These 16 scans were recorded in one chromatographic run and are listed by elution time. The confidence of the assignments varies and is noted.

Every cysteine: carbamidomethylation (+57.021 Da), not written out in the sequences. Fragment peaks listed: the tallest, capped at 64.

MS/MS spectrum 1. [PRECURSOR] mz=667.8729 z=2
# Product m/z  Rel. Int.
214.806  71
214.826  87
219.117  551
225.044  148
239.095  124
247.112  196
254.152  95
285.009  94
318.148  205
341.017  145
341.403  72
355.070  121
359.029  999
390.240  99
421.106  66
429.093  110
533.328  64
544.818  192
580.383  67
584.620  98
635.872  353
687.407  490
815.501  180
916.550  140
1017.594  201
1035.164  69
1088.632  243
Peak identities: {"219.117": "a2", "247.112": "b2", "254.152": "b3-CH4SO", "318.148": "b3", "390.240": "y4", "544.818": "y10^2", "635.872": "p-CH4SO^2", "687.407": "y6", "815.501": "y7", "916.550": "y8", "1017.594": "y9", "1088.632": "y10"}
Potential peptides: {"M[+15.9949]VATTKPK[+72.0211]ATAK": "strong"}

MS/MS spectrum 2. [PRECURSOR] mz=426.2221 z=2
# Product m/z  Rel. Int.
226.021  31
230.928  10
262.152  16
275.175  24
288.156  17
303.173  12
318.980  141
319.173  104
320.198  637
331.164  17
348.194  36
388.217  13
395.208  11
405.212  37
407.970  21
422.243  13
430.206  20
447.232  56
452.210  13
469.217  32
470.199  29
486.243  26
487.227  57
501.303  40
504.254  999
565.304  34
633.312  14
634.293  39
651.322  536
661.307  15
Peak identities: {"262.152": "y2", "319.173": "y3", "320.198": "a2", "331.164": "b2-NH3", "348.194": "b2", "405.212": "b3", "430.206": "y4-NH3", "447.232": "y4", "486.243": "y5-H2O", "487.227": "y5-NH3", "504.254": "y5", "633.312": "y6-H2O", "634.293": "y6-NH3", "651.322": "y6"}
Potential peptides: {"K[+72.0211]FGQGSR": "strong"}

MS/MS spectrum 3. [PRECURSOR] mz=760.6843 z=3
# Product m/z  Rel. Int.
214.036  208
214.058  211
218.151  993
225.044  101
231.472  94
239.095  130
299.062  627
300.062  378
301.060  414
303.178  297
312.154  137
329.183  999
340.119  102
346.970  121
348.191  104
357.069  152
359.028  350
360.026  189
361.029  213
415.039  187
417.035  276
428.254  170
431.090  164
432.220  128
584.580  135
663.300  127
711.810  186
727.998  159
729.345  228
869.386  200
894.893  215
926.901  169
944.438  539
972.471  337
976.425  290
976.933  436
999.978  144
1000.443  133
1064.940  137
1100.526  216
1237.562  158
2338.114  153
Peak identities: {"303.178": "y2", "312.154": "b2-NH3", "329.183": "b2", "428.254": "b3", "432.220": "y3", "711.810": "b11^2", "869.386": "y14^2", "926.901": "y15^2", "944.438": "y16-CH4SO^2", "972.471": "y8", "976.425": "y16^2", "976.933": "y16^2 13C", "1100.526": "y9"}
Potential peptides: {"K[+72.0211]QVDSEHM[+15.9949]HQNVPTEEQR": "weak"}

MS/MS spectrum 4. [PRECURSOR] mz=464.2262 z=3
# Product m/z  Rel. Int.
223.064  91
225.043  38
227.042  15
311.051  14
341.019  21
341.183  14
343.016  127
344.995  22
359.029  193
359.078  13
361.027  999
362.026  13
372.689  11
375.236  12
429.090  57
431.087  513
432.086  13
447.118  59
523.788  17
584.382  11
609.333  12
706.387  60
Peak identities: {"375.236": "y2", "523.788": "y8^2", "609.333": "y4", "706.387": "y5"}
Potential peptides: {"NDDPDKPSFK[+72.0211]R": "weak"}

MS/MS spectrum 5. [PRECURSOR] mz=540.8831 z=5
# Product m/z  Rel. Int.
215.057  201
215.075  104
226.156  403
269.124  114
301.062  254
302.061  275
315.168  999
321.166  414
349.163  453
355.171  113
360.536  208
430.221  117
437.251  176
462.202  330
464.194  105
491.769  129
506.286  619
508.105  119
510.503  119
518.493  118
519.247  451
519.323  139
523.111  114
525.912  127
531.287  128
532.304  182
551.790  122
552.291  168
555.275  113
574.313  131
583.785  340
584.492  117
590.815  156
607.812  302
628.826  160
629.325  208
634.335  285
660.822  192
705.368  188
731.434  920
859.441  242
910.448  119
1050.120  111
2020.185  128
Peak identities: {"226.156": "int PK", "269.124": "int PGGG", "315.168": "b3", "349.163": "int PGGH", "360.536": "y10^3", "437.251": "int PGGPK", "462.202": "b4", "491.769": "y9^2", "506.286": "y4", "531.287": "y16^3", "555.275": "b12^2", "574.313": "int PGGHPK", "583.785": "b13^2", "590.815": "y11^2", "634.335": "y12^2", "660.822": "b15^2", "731.434": "y6"}
Potential peptides: {"GGK[+72.0211]M[+15.9949]PGGPKPGGGPGLSTPGGHPKPPHR": "very weak"}

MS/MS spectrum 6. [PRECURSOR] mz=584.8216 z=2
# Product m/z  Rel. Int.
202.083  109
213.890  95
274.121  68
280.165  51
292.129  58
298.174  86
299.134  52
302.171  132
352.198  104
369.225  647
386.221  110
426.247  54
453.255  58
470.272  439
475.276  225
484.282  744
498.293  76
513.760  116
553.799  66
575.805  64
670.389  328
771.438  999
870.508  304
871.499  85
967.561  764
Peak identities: {"202.083": "b2", "280.165": "int PVT-H2O", "298.174": "int PVT", "299.134": "b3", "302.171": "int TK[+72.0211]", "352.198": "y3-NH3", "369.225": "y3", "386.221": "y6^2", "470.272": "y4", "475.276": "y8-H2O^2", "484.282": "y8^2", "498.293": "int PVTK[+72.0211]", "670.389": "y5", "771.438": "y6", "870.508": "y7", "967.561": "y8"}
Potential peptides: {"NSPVTK[+72.0211]TPPR": "strong"}

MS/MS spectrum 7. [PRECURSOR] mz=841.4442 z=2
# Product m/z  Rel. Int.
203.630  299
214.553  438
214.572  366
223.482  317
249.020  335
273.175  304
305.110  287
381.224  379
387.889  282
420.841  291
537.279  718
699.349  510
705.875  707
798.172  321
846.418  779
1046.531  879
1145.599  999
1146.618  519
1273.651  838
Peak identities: {"537.279": "b5", "699.349": "y6", "846.418": "y7", "1046.531": "y8", "1145.599": "y9", "1273.651": "y10"}
Potential peptides: {"AVTHQVK[+72.0211]FGQQNPR": "weak"}

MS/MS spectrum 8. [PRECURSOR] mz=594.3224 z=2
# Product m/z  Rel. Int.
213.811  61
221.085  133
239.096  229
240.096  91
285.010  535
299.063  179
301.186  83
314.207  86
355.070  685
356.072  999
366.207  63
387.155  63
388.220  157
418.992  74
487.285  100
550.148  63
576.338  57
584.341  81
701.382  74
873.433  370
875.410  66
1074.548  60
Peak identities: {"301.186": "y3", "314.207": "b2", "388.220": "y4", "487.285": "y5", "701.382": "y7", "873.433": "y9"}
Potential peptides: {"LK[+72.0211]GDVDVSGPK picked at isotope +1": "strong"}

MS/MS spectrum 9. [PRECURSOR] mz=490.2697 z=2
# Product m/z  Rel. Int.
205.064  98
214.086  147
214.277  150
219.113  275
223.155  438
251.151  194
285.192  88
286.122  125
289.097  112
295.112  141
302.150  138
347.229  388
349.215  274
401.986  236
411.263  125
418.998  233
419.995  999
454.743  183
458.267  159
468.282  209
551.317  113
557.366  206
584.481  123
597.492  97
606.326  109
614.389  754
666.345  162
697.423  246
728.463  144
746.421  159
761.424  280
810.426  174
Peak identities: {"219.113": "b2", "302.150": "b3-CH4SO", "347.229": "y2", "411.263": "int PLK[+72.0211]", "458.267": "p-CH4SO^2", "468.282": "int GPLK[+72.0211]", "557.366": "y4", "614.389": "y5", "697.423": "y6-CH4SO", "761.424": "y6"}
Potential peptides: {"AFM[+15.9949]GPLK[+72.0211]K": "moderate", "AFM[+15.9949]GPLKK[+72.0211]": "very weak"}

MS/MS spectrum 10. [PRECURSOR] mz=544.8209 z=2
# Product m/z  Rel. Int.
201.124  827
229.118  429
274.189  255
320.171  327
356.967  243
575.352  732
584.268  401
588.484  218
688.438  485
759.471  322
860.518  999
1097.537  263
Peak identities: {"201.124": "a2", "229.118": "b2", "274.189": "y2", "575.352": "y4", "688.438": "y5", "759.471": "y6", "860.518": "y7"}
Potential peptides: {"VETAITK[+72.0211]VR": "moderate"}

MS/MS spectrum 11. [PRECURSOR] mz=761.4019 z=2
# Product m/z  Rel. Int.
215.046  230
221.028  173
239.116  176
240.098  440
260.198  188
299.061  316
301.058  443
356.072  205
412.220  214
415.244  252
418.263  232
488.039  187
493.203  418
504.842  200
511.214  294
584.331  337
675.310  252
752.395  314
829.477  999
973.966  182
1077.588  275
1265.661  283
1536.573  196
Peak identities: {"239.116": "b2-H2O", "240.098": "b2-NH3", "260.198": "y2", "412.220": "int PK[+72.0211]N", "415.244": "y7^2", "418.263": "y4", "675.310": "b6-H2O", "752.395": "p-H2O^2", "829.477": "y7", "1077.588": "y9", "1265.661": "y11"}
Potential peptides: {"QQSTTFPK[+72.0211]NSALK": "weak"}

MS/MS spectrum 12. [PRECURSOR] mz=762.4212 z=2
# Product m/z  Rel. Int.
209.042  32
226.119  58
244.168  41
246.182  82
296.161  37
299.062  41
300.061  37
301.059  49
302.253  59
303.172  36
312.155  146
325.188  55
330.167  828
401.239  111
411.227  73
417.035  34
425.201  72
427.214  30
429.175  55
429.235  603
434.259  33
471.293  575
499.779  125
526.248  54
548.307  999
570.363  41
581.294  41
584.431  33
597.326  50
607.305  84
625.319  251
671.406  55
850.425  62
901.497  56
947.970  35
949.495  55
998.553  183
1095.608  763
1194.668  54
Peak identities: {"226.119": "int PQ", "246.182": "y2", "296.161": "int PPT", "312.155": "b2-H2O", "325.188": "int VPQ", "330.167": "b2", "401.239": "a3", "411.227": "b3-H2O", "425.201": "int PPTE", "429.235": "b3", "471.293": "y4", "499.779": "y9^2", "526.248": "int PPTET", "548.307": "y10^2", "570.363": "y5", "625.319": "int PPTETV", "671.406": "y6", "901.497": "y8", "998.553": "y9", "1095.608": "y10", "1194.668": "y11"}
Potential peptides: {"K[+72.0211]EVPPTETVPQVK": "strong"}

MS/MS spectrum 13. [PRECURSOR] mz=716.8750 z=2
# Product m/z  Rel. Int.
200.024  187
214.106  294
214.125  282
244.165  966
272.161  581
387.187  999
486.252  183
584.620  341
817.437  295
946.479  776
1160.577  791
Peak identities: {"244.165": "a2", "272.161": "b2", "387.187": "b3", "486.252": "b4", "817.437": "y7", "946.479": "y8", "1160.577": "y10"}
Potential peptides: {"K[+72.0211]ADVEEESLALR picked at isotope +1": "weak"}

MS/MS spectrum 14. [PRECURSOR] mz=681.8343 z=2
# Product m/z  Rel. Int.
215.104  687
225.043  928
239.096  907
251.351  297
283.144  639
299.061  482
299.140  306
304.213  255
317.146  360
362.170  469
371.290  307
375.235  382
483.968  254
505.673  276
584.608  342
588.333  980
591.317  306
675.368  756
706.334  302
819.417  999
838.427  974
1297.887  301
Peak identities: {"215.104": "b2", "362.170": "b3", "588.333": "y5", "675.368": "y6", "838.427": "y7"}
Potential peptides: {"DVFYYSPSGK[+72.0211]K": "strong"}

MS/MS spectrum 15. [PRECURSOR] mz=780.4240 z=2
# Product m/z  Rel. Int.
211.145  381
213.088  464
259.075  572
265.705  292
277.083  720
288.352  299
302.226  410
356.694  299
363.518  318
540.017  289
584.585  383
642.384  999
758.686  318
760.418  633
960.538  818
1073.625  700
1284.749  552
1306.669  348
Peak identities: {"211.145": "int PL", "213.088": "b2-CH4SO", "259.075": "b2-H2O", "277.083": "b2", "642.384": "y12^2", "760.418": "y8", "960.538": "y9", "1073.625": "y10"}
Potential peptides: {"EM[+15.9949]PLLK[+72.0211]SEVAAGVK": "weak"}

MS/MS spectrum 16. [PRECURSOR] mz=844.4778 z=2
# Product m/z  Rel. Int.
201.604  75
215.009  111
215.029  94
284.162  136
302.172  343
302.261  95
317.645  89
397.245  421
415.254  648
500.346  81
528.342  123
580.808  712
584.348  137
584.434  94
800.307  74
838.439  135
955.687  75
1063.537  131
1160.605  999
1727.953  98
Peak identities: {"284.162": "b2-H2O", "302.172": "b2", "397.245": "b3-H2O", "415.254": "b3", "500.346": "a4", "528.342": "b4", "580.808": "y11^2", "838.439": "y8", "1063.537": "y10", "1160.605": "y11"}
Potential peptides: {"K[+72.0211]TLIPPQPPDVASPR": "weak"}

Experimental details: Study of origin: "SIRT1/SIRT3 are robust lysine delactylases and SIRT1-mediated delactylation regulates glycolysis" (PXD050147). The sample was sourced from Homo sapiens. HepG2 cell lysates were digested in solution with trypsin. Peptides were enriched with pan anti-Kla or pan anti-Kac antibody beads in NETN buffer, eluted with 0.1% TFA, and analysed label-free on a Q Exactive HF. Recorded for this sample: strain: HepG2; material: cells; health: hepatoblastoma; genotype: wild type; extract: lysine lactylation peptide enrichment (pan anti-Kla). Proteins were subjected to digestion with trypsin. The peptide ions were fragmented by HCD; the mass spectrometer was Q Exactive HF.